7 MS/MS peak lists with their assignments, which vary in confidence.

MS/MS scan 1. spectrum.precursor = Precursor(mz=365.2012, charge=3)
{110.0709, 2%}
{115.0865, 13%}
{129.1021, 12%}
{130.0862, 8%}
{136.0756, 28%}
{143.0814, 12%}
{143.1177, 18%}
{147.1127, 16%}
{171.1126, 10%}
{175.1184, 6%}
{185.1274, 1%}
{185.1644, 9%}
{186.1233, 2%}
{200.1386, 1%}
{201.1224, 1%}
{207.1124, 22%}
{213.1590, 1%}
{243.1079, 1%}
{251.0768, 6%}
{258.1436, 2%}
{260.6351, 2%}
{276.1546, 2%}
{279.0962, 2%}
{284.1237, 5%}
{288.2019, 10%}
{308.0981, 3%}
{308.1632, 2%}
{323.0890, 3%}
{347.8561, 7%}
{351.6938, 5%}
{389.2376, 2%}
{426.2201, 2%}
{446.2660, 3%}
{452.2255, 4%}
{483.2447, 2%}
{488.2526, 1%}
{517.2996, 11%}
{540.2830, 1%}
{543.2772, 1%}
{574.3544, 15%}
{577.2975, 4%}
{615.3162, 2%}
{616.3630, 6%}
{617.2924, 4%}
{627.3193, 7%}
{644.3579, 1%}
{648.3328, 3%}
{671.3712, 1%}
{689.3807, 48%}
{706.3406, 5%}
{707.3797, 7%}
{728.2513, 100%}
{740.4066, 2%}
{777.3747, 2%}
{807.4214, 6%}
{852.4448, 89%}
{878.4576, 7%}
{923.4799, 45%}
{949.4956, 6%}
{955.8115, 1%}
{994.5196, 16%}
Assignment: VAAYDK[+57.0215]LEK [0.70]
Annotated peaks:
{110.0709, 2%} unknown
{115.0865, 13%} int(AA-CO)
{129.1021, 12%} y1-H2O
{130.0862, 8%} y1-NH3
{136.0756, 28%} immonium Y
{143.0814, 12%} int(AA)
{143.1177, 18%} a2
{147.1127, 16%} y1
{171.1126, 10%} b2
{175.1184, 6%} unknown
{185.1274, 1%} unknown
{185.1644, 9%} unknown
{186.1233, 2%} unknown
{200.1386, 1%} unknown
{201.1224, 1%} unknown
{207.1124, 22%} unknown
{213.1590, 1%} unknown
{243.1079, 1%} unknown
{251.0768, 6%} unknown
{258.1436, 2%} y2-H2O
{260.6351, 2%} unknown
{276.1546, 2%} y2
{279.0962, 2%} int(YD)
{284.1237, 5%} unknown
{288.2019, 10%} unknown
{308.0981, 3%} unknown
{308.1632, 2%} unknown
{323.0890, 3%} unknown
{347.8561, 7%} unknown
{351.6938, 5%} unknown
{389.2376, 2%} y3
{426.2201, 2%} unknown
{446.2660, 3%} unknown
{452.2255, 4%} unknown
{483.2447, 2%} unknown
{488.2526, 1%} unknown
{517.2996, 11%} unknown
{540.2830, 1%} unknown
{543.2772, 1%} int(DK[+57.0215]LE)
{574.3544, 15%} y4
{577.2975, 4%} int(YDK[+57.0215]L)
{615.3162, 2%} unknown
{616.3630, 6%} unknown
{617.2924, 4%} unknown
{627.3193, 7%} unknown
{644.3579, 1%} unknown
{648.3328, 3%} unknown
{671.3712, 1%} y5-H2O
{689.3807, 48%} y5
{706.3406, 5%} unknown
{707.3797, 7%} unknown
{728.2513, 100%} unknown
{740.4066, 2%} unknown
{777.3747, 2%} unknown
{807.4214, 6%} unknown
{852.4448, 89%} y6
{878.4576, 7%} unknown
{923.4799, 45%} y7
{949.4956, 6%} unknown
{955.8115, 1%} unknown
{994.5196, 16%} y8

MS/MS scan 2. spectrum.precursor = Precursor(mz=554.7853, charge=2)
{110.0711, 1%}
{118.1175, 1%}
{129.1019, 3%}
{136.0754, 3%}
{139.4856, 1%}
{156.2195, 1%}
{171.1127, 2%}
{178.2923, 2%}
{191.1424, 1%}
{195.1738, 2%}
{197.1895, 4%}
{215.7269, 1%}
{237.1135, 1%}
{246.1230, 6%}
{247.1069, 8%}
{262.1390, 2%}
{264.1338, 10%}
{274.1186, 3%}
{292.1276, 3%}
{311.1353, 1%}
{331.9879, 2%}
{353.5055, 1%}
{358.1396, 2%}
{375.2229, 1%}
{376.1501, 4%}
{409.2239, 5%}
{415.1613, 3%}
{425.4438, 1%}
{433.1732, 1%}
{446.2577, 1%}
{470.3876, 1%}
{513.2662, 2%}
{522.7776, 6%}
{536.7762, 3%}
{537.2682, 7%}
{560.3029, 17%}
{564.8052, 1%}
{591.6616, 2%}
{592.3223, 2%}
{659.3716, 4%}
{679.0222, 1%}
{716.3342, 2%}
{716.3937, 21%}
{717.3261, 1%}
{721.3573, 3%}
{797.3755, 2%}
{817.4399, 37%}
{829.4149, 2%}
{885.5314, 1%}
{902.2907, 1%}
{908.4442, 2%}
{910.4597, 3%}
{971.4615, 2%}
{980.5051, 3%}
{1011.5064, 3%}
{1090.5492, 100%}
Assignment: QYTGVNAIS[+27.9949]K [0.90]
Calculated monoisotopic mass: 1107.5560 Da; Mass error: +0.0 ppm
Annotated peaks:
{110.0711, 1%} unknown
{118.1175, 1%} unknown
{129.1019, 3%} y1-H2O
{136.0754, 3%} immonium Y
{139.4856, 1%} unknown
{156.2195, 1%} unknown
{171.1127, 2%} unknown
{178.2923, 2%} unknown
{191.1424, 1%} unknown
{195.1738, 2%} unknown
{197.1895, 4%} unknown
{215.7269, 1%} unknown
{237.1135, 1%} unknown
{246.1230, 6%} unknown
{247.1069, 8%} unknown
{262.1390, 2%} y2
{264.1338, 10%} a2
{274.1186, 3%} b2-H2O
{292.1276, 3%} b2
{311.1353, 1%} unknown
{331.9879, 2%} unknown
{353.5055, 1%} unknown
{358.1396, 2%} unknown
{375.2229, 1%} y3
{376.1501, 4%} b3-NH3
{409.2239, 5%} y8 2+
{415.1613, 3%} unknown
{425.4438, 1%} unknown
{433.1732, 1%} b4-NH3
{446.2577, 1%} y4
{470.3876, 1%} unknown
{513.2662, 2%} unknown
{522.7776, 6%} unknown
{536.7762, 3%} unknown
{537.2682, 7%} unknown
{560.3029, 17%} y5
{564.8052, 1%} unknown
{591.6616, 2%} unknown
{592.3223, 2%} unknown
{659.3716, 4%} y6
{679.0222, 1%} unknown
{716.3342, 2%} b7-H2O
{716.3937, 21%} y7
{717.3261, 1%} b7-NH3
{721.3573, 3%} unknown
{797.3755, 2%} unknown
{817.4399, 37%} y8
{829.4149, 2%} b8-H2O
{885.5314, 1%} unknown
{902.2907, 1%} unknown
{908.4442, 2%} unknown
{910.4597, 3%} unknown
{971.4615, 2%} unknown
{980.5051, 3%} y9
{1011.5064, 3%} unknown
{1090.5492, 100%} unknown

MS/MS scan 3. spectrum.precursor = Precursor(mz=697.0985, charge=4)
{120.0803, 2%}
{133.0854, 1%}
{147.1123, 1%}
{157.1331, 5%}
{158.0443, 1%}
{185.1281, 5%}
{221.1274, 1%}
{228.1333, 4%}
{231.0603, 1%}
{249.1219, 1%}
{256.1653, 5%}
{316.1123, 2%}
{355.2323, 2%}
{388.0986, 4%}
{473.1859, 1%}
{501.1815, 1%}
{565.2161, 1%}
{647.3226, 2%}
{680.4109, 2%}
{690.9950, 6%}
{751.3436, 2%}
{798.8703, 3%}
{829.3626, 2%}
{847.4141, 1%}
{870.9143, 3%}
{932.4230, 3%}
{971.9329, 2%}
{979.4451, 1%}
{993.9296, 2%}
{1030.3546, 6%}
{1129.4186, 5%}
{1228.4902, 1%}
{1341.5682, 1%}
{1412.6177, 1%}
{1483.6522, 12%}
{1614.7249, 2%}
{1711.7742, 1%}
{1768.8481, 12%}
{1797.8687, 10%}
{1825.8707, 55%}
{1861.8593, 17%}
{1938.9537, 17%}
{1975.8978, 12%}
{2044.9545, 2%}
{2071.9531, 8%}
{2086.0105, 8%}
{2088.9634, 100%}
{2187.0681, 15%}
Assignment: LAAEDVTFIGPDTHAIQAMGDKIES[+27.9949]K [0.15]; else LAAEDVTFIGPDT[+27.9949]HAIQAMGDKIESK [0.15]
Annotated peaks, assuming the first:
{120.0803, 2%} immonium F
{133.0854, 1%} unknown
{147.1123, 1%} y1
{157.1331, 5%} a2
{158.0443, 1%} unknown
{185.1281, 5%} b2
{221.1274, 1%} unknown
{228.1333, 4%} unknown
{231.0603, 1%} unknown
{249.1219, 1%} unknown
{256.1653, 5%} b3
{316.1123, 2%} int(AED)
{355.2323, 2%} unknown
{388.0986, 4%} unknown
{473.1859, 1%} unknown
{501.1815, 1%} unknown
{565.2161, 1%} unknown
{647.3226, 2%} unknown
{680.4109, 2%} unknown
{690.9950, 6%} unknown
{751.3436, 2%} unknown
{798.8703, 3%} unknown
{829.3626, 2%} unknown
{847.4141, 1%} b8
{870.9143, 3%} unknown
{932.4230, 3%} unknown
{971.9329, 2%} unknown
{979.4451, 1%} unknown
{993.9296, 2%} unknown
{1030.3546, 6%} unknown
{1129.4186, 5%} unknown
{1228.4902, 1%} unknown
{1341.5682, 1%} unknown
{1412.6177, 1%} unknown
{1483.6522, 12%} unknown
{1614.7249, 2%} unknown
{1711.7742, 1%} unknown
{1768.8481, 12%} y16
{1797.8687, 10%} unknown
{1825.8707, 55%} y17
{1861.8593, 17%} unknown
{1938.9537, 17%} y18
{1975.8978, 12%} unknown
{2044.9545, 2%} unknown
{2071.9531, 8%} unknown
{2086.0105, 8%} y19
{2088.9634, 100%} unknown
{2187.0681, 15%} y20

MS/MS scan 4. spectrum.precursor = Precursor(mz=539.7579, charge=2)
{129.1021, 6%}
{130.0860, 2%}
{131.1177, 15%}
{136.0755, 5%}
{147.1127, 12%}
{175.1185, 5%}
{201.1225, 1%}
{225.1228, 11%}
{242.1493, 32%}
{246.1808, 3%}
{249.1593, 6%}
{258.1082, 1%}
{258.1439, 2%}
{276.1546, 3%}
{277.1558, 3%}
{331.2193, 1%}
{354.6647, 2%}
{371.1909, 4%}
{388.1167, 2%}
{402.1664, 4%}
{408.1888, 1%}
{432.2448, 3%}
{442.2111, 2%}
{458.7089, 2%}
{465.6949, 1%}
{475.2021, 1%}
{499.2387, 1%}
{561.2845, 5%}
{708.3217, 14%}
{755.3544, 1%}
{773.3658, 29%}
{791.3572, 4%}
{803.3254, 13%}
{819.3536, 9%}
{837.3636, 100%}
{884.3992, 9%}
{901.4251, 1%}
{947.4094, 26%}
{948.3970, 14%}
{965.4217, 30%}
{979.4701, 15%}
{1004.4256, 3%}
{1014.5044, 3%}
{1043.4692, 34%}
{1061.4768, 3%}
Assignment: LQEM[+15.9949]ES[+27.9949]AVK [0.85]
Calculated monoisotopic mass: 1077.5012 Da; Mass error: +0.0 ppm
Annotated peaks:
{129.1021, 6%} y1-H2O
{130.0860, 2%} y1-NH3
{131.1177, 15%} unknown
{136.0755, 5%} unknown
{147.1127, 12%} y1
{175.1185, 5%} unknown
{201.1225, 1%} unknown
{225.1228, 11%} b2-NH3
{242.1493, 32%} b2
{246.1808, 3%} y2
{249.1593, 6%} unknown
{258.1082, 1%} int(QE)
{258.1439, 2%} unknown
{276.1546, 3%} unknown
{277.1558, 3%} unknown
{331.2193, 1%} unknown
{354.6647, 2%} y6 2+
{371.1909, 4%} b3
{388.1167, 2%} unknown
{402.1664, 4%} unknown
{408.1888, 1%} unknown
{432.2448, 3%} y4
{442.2111, 2%} unknown
{458.7089, 2%} unknown
{465.6949, 1%} unknown
{475.2021, 1%} unknown
{499.2387, 1%} unknown
{561.2845, 5%} y5
{708.3217, 14%} y6
{755.3544, 1%} unknown
{773.3658, 29%} y7-CH4SO
{791.3572, 4%} unknown
{803.3254, 13%} unknown
{819.3536, 9%} y7-H2O
{837.3636, 100%} y7
{884.3992, 9%} unknown
{901.4251, 1%} y8-CH4SO
{947.4094, 26%} y8-H2O
{948.3970, 14%} y8-NH3
{965.4217, 30%} y8
{979.4701, 15%} unknown
{1004.4256, 3%} unknown
{1014.5044, 3%} unknown
{1043.4692, 34%} unknown
{1061.4768, 3%} unknown

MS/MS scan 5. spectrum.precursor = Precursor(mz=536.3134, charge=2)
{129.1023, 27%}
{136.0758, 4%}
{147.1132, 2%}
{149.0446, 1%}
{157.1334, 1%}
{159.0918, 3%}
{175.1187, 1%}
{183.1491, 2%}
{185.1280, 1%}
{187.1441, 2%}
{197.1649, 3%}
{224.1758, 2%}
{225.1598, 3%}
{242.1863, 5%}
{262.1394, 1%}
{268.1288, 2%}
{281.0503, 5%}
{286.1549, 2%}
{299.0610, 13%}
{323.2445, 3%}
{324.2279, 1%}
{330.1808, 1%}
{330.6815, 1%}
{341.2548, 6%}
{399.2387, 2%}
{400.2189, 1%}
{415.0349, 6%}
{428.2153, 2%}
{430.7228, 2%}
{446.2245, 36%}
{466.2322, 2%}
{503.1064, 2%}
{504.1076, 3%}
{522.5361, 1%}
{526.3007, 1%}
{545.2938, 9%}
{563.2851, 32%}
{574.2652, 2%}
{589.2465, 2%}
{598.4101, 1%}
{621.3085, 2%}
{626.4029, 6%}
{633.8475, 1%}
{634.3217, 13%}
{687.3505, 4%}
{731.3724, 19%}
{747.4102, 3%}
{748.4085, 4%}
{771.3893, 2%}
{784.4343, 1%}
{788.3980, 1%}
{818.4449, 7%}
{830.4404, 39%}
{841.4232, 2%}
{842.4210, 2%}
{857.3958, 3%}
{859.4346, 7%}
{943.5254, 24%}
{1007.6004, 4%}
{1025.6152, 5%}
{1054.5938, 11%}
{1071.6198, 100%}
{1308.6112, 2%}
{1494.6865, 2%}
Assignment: KLVWVPSS[+27.9949]K [0.85]
Calculated monoisotopic mass: 1070.6124 Da; Mass error: -0.2 ppm
Annotated peaks:
{129.1023, 27%} y1-H2O
{136.0758, 4%} unknown
{147.1132, 2%} y1
{149.0446, 1%} unknown
{157.1334, 1%} unknown
{159.0918, 3%} immonium W
{175.1187, 1%} unknown
{183.1491, 2%} unknown
{185.1280, 1%} unknown
{187.1441, 2%} unknown
{197.1649, 3%} unknown
{224.1758, 2%} b2-H2O
{225.1598, 3%} b2-NH3
{242.1863, 5%} b2
{262.1394, 1%} y2
{268.1288, 2%} unknown
{281.0503, 5%} unknown
{286.1549, 2%} unknown
{299.0610, 13%} unknown
{323.2445, 3%} b3-H2O
{324.2279, 1%} b3-NH3
{330.1808, 1%} unknown
{330.6815, 1%} unknown
{341.2548, 6%} b3
{399.2387, 2%} int(LVW)
{400.2189, 1%} unknown
{415.0349, 6%} unknown
{428.2153, 2%} y4-H2O
{430.7228, 2%} unknown
{446.2245, 36%} y4
{466.2322, 2%} unknown
{503.1064, 2%} unknown
{504.1076, 3%} unknown
{522.5361, 1%} unknown
{526.3007, 1%} unknown
{545.2938, 9%} y5
{563.2851, 32%} unknown
{574.2652, 2%} unknown
{589.2465, 2%} unknown
{598.4101, 1%} a5
{621.3085, 2%} unknown
{626.4029, 6%} b5
{633.8475, 1%} unknown
{634.3217, 13%} unknown
{687.3505, 4%} unknown
{731.3724, 19%} y6
{747.4102, 3%} unknown
{748.4085, 4%} unknown
{771.3893, 2%} unknown
{784.4343, 1%} unknown
{788.3980, 1%} unknown
{818.4449, 7%} unknown
{830.4404, 39%} y7
{841.4232, 2%} unknown
{842.4210, 2%} unknown
{857.3958, 3%} unknown
{859.4346, 7%} unknown
{943.5254, 24%} y8
{1007.6004, 4%} unknown
{1025.6152, 5%} unknown
{1054.5938, 11%} unknown
{1071.6198, 100%} precursor
{1308.6112, 2%} unknown
{1494.6865, 2%} unknown

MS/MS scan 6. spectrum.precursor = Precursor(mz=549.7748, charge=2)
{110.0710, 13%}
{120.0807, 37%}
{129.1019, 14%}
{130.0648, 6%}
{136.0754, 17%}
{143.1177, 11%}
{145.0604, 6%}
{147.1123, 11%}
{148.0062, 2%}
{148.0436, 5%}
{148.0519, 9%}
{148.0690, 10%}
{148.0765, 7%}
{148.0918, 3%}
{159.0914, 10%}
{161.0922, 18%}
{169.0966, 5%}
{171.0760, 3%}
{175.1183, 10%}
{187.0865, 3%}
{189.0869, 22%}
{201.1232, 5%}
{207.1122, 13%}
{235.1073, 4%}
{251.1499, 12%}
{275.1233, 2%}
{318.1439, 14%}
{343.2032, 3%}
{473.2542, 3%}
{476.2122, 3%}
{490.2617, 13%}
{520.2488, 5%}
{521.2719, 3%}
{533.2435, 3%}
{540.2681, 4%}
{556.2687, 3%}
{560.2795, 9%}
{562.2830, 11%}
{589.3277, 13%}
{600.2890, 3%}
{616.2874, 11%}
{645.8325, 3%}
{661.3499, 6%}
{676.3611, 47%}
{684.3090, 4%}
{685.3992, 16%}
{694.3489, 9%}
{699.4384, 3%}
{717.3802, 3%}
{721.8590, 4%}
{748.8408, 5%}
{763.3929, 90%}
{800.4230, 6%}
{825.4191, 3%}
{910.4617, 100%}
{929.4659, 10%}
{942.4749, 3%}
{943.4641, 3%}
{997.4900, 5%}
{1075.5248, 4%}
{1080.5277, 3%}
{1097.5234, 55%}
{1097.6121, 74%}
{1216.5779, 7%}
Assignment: TSFSSVTVS[+27.9949]R [0.45]; else TSFSSVT[+27.9949]VSR [0.45]
Annotated peaks, assuming the first:
{110.0710, 13%} unknown
{120.0807, 37%} immonium F
{129.1019, 14%} unknown
{130.0648, 6%} unknown
{136.0754, 17%} unknown
{143.1177, 11%} unknown
{145.0604, 6%} unknown
{147.1123, 11%} unknown
{148.0062, 2%} unknown
{148.0436, 5%} unknown
{148.0519, 9%} unknown
{148.0690, 10%} unknown
{148.0765, 7%} unknown
{148.0918, 3%} unknown
{159.0914, 10%} unknown
{161.0922, 18%} a2
{169.0966, 5%} unknown
{171.0760, 3%} b2-H2O
{175.1183, 10%} y1
{187.0865, 3%} unknown
{189.0869, 22%} b2
{201.1232, 5%} int(VT)
{207.1122, 13%} int(SF-CO)
{235.1073, 4%} int(SF)
{251.1499, 12%} unknown
{275.1233, 2%} unknown
{318.1439, 14%} b3-H2O
{343.2032, 3%} unknown
{473.2542, 3%} unknown
{476.2122, 3%} unknown
{490.2617, 13%} y4
{520.2488, 5%} unknown
{521.2719, 3%} unknown
{533.2435, 3%} unknown
{540.2681, 4%} unknown
{556.2687, 3%} unknown
{560.2795, 9%} unknown
{562.2830, 11%} unknown
{589.3277, 13%} y5
{600.2890, 3%} unknown
{616.2874, 11%} unknown
{645.8325, 3%} unknown
{661.3499, 6%} unknown
{676.3611, 47%} y6
{684.3090, 4%} unknown
{685.3992, 16%} unknown
{694.3489, 9%} unknown
{699.4384, 3%} unknown
{717.3802, 3%} unknown
{721.8590, 4%} unknown
{748.8408, 5%} unknown
{763.3929, 90%} y7
{800.4230, 6%} unknown
{825.4191, 3%} unknown
{910.4617, 100%} y8
{929.4659, 10%} unknown
{942.4749, 3%} unknown
{943.4641, 3%} unknown
{997.4900, 5%} y9
{1075.5248, 4%} unknown
{1080.5277, 3%} unknown
{1097.5234, 55%} unknown
{1097.6121, 74%} unknown
{1216.5779, 7%} unknown

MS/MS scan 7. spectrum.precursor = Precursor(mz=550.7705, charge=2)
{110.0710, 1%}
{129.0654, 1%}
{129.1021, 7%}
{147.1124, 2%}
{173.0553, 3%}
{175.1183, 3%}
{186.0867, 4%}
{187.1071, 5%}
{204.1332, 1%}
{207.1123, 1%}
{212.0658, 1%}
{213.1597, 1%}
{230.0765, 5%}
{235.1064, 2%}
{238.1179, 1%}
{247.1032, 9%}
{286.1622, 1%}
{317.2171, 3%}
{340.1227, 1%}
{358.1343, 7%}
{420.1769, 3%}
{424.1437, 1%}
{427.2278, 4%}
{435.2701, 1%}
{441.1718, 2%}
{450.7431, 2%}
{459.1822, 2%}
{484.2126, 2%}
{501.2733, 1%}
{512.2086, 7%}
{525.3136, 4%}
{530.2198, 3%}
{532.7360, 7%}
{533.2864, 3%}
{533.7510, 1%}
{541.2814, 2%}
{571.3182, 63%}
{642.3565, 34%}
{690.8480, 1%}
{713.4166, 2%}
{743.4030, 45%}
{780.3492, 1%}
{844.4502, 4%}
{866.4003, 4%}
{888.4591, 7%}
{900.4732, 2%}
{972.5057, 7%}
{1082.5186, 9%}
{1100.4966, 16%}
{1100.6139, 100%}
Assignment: DGGQTAPAS[+27.9949]IR [0.85]
Calculated monoisotopic mass: 1099.5258 Da; Mass error: +0.6 ppm
Annotated peaks:
{110.0710, 1%} unknown
{129.0654, 1%} unknown
{129.1021, 7%} unknown
{147.1124, 2%} unknown
{173.0553, 3%} b2
{175.1183, 3%} y1
{186.0867, 4%} int(GQ)
{187.1071, 5%} unknown
{204.1332, 1%} unknown
{207.1123, 1%} unknown
{212.0658, 1%} b3-H2O
{213.1597, 1%} unknown
{230.0765, 5%} b3
{235.1064, 2%} unknown
{238.1179, 1%} unknown
{247.1032, 9%} unknown
{286.1622, 1%} y5 2+
{317.2171, 3%} unknown
{340.1227, 1%} b4-H2O
{358.1343, 7%} b4
{420.1769, 3%} unknown
{424.1437, 1%} unknown
{427.2278, 4%} y8-H2O 2+
{435.2701, 1%} unknown
{441.1718, 2%} b5-H2O
{450.7431, 2%} unknown
{459.1822, 2%} b5
{484.2126, 2%} unknown
{501.2733, 1%} unknown
{512.2086, 7%} b6-H2O
{525.3136, 4%} unknown
{530.2198, 3%} b6
{532.7360, 7%} unknown
{533.2864, 3%} unknown
{533.7510, 1%} unknown
{541.2814, 2%} unknown
{571.3182, 63%} y5
{642.3565, 34%} y6
{690.8480, 1%} unknown
{713.4166, 2%} unknown
{743.4030, 45%} y7
{780.3492, 1%} unknown
{844.4502, 4%} unknown
{866.4003, 4%} unknown
{888.4591, 7%} unknown
{900.4732, 2%} unknown
{972.5057, 7%} unknown
{1082.5186, 9%} unknown
{1100.4966, 16%} unknown
{1100.6139, 100%} unknown

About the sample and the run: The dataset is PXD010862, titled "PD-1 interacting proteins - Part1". The sample derives from Mus musculus. Proteolysis was carried out with trypsin. Instrument for these spectra: Orbitrap Fusion Lumos. Peaks come from MaxQuant's processed lists, in which most multiply charged fragments are given as 1+.